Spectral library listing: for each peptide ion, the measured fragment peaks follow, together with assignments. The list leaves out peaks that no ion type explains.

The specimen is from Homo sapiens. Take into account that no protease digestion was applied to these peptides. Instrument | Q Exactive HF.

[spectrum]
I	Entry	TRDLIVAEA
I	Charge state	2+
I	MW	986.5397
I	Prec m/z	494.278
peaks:
- 72.0815 [632] Imm-V
- 74.0608 [93] a1+
- 84.0450 [259] Imm-E-H2O
- 86.0971 [812] Imm-L/I
- 90.0556 [173] y1+
- 102.0555 [503] Imm-E
- 143.1181 [55] internal VA-CO
- 171.1129 [111] internal VA
- 201.0873 [1000] y2-H2O+
- 219.0983 [86] y2+
- 290.1345 [53] y3+
- 373.1823 [54] b3+
- 486.2689 [117] b4+
- 571.3560 [112] a5+
- 599.3513 [628] b5+
- 698.4194 [606] b6+
- 741.4610 [149] a7+
- 769.4583 [490] b7+
Confidence: 99%